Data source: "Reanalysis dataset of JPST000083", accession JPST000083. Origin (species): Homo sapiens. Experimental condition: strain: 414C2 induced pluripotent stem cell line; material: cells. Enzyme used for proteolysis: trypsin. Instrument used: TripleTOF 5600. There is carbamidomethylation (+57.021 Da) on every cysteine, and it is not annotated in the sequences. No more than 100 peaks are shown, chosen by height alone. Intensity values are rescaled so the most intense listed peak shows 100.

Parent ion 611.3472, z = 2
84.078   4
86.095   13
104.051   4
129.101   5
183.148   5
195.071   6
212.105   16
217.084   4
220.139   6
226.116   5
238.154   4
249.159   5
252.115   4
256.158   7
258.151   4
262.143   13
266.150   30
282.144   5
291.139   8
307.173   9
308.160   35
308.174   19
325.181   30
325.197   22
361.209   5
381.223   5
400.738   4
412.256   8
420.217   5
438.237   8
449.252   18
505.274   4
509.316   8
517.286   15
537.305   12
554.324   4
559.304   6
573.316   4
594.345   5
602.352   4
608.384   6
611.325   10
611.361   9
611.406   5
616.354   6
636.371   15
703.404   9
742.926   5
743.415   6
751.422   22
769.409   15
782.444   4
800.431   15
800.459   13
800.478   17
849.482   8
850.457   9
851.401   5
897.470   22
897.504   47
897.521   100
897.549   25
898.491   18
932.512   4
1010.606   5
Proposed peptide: NPLPPSVGVVDK [confident]
Chemical formula: C55H92N14O17
Mass error: +2.7 ppm
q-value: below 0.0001
Source protein: SERPINE1 mRNA-binding protein 1 (SERBP1, Q8NC51)
Protein positions: 80-91
Precursor neutral mass: 1220.680 Da
Matched peaks:
897.50,y9
308.16,b3-NH3
325.18,b3
449.25,y9++
212.11,b2
86.10,imm(L/I)
800.46,y8
262.14,y2
537.31,int(PPSVGV)
703.40,y7
307.17,b3-H2O
438.24,int(PPSVG)
616.35,y6
361.21,y3
1010.61,y10
282.14,int(PPS)
400.74,y8++
782.44,y8-H2O
554.32,y11++
602.35,parent-H2O++